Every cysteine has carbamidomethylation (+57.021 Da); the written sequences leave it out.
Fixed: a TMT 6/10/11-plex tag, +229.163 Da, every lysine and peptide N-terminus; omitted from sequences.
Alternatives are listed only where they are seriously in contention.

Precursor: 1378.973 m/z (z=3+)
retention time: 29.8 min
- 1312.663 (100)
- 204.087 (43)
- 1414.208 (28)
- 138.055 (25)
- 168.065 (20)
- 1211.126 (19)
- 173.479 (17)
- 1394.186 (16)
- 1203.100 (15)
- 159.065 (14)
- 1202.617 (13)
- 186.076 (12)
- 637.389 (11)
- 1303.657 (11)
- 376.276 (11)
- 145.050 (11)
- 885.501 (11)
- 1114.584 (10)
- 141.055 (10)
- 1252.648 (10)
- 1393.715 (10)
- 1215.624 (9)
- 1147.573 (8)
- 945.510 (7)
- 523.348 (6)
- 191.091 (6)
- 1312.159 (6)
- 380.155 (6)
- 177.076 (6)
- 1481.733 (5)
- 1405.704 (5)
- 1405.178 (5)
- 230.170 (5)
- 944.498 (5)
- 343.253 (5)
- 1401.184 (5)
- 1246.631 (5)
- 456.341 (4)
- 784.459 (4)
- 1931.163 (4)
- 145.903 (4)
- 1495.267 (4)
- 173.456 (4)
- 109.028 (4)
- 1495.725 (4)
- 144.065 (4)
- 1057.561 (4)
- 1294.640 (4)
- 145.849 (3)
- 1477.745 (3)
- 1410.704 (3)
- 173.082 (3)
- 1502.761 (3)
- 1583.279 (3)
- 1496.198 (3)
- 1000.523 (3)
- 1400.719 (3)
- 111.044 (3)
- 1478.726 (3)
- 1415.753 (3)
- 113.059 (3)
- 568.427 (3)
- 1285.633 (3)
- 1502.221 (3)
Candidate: LLGNTTDVYASGDTFNFK with an N-glycan of about 1712 Da, composition not settled, taking the precursor as the M+2 isotope peak
Confidence: 0.90
Fragment matches:
m/z 1312.663: Y1++
m/z 204.087: HexNAc oxonium
m/z 1414.208: Y2++
m/z 138.055: HexNAc fragment oxonium
m/z 168.065: HexNAc-2H2O oxonium
m/z 1211.126: Y0++
m/z 186.076: HexNAc-H2O oxonium
m/z 637.389: y3+
m/z 376.276: y1+
m/z 885.501: y5+
m/z 1215.624: y9+
m/z 523.348: y2+
m/z 230.170: whole tag
m/z 343.253: b1+
m/z 456.341: b2+
m/z 784.459: y4+
m/z 1495.267: Y3++
m/z 144.065: HexNAc fragment oxonium
m/z 1057.561: y7+
m/z 1477.745: y11+
m/z 1000.523: y6+

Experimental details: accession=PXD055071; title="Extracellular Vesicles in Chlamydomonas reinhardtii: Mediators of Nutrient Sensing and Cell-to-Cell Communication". The sample analysed here came from Chlamydomonas reinhardtii. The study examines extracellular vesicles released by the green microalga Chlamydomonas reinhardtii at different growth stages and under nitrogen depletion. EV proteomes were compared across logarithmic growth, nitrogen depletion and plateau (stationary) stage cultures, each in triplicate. Recorded for this sample: material: extracellular vesicles from culture medium. Digestion: trypsin. The fragmentation method was HCD, and the measurements were made on Orbitrap Fusion.